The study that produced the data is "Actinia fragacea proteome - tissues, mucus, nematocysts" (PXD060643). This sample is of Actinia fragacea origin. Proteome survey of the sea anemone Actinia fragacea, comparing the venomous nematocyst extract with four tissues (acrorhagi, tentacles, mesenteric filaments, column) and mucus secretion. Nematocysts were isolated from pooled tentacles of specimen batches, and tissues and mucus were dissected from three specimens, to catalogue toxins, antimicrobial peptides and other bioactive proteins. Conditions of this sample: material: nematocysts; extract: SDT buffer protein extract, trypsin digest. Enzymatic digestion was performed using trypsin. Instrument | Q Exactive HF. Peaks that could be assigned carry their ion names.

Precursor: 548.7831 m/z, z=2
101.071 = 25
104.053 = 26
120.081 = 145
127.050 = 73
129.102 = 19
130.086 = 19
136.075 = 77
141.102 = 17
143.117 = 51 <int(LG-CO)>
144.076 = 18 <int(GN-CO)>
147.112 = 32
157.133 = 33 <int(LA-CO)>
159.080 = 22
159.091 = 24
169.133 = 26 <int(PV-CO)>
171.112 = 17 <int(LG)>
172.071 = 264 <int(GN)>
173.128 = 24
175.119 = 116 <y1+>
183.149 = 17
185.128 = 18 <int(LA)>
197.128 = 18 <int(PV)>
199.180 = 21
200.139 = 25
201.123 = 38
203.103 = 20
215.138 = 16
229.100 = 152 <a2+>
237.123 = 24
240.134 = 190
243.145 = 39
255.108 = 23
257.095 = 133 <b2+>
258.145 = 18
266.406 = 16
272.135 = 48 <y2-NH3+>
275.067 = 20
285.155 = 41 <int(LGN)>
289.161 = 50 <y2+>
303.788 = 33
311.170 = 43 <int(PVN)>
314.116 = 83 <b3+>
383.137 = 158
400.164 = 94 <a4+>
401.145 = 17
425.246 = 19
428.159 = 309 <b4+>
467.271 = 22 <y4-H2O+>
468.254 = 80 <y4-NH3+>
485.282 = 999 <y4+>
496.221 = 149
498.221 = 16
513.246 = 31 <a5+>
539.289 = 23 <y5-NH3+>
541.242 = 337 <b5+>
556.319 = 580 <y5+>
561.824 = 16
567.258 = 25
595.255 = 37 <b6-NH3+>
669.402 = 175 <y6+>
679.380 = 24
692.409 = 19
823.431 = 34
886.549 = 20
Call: C[Pyro-carbamidomethyl]LGNLAPVNR - favoured